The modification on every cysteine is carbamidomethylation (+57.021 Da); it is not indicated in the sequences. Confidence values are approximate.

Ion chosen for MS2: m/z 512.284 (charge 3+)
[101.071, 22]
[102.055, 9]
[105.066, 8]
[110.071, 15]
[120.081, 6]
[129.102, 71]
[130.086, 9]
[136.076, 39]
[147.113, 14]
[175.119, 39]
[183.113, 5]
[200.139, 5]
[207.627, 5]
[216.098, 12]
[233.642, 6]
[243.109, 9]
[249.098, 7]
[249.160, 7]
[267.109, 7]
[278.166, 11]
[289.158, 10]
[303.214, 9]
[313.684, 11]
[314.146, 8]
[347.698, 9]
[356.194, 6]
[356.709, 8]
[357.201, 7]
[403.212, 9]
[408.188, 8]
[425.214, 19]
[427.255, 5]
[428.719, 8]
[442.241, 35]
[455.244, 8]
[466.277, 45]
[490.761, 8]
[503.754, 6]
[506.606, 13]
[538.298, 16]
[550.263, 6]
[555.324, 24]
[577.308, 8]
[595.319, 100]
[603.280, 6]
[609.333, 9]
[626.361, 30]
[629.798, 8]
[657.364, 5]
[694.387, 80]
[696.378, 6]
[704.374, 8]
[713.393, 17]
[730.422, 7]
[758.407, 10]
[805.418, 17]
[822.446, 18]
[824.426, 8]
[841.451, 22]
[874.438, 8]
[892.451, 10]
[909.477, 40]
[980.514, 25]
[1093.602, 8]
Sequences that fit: {"KANQLASQVEYKR": "99%"}
Calculated mass: 1533.8263 Da
Matched intensity: 76%
Bond coverage: 10 of 12
Protein match: Nebulin-related-anchoring protein (NRAP, Q86VF7)
Organism: Homo sapiens
Peaks accounted for: Imm-Q 101.071; Imm-E 102.055; Imm-Y 136.076; y1 175.119; b2-NH3 183.113; b2 200.139; int SQ 216.098; y3^2 233.642; int NQ 243.109; b5^2 278.166; y4-H2O^2 289.158; y2 303.214; b6^2 313.684; int ANQ 314.146; y5^2 347.698; int NQL 356.194; b7^2 357.201; y6-NH3^2 403.212; b4-NH3 425.214; b4 442.241; y7^2 455.244; y3 466.277; y8^2 490.761; parent-NH3^3 506.606; b5-NH3 538.298; b5 555.324; y4-H2O 577.308; y4 595.319; b6-NH3 609.333; b6 626.361; y5 694.387; b7 713.393; y6-NH3 805.418; y6 822.446; b8-NH3 824.426; b8 841.451; y7-NH3 892.451; y7 909.477; y8 980.514; y9 1093.602

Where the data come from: The sample material stems from Homo sapiens. Sample details: material: right atrium biopsy; clinical group: mitral valve regurgitation; fraction: 6. The peptides result from digestion with trypsin. Mass spectrometer: Q Exactive. Fragmentation method: HCD.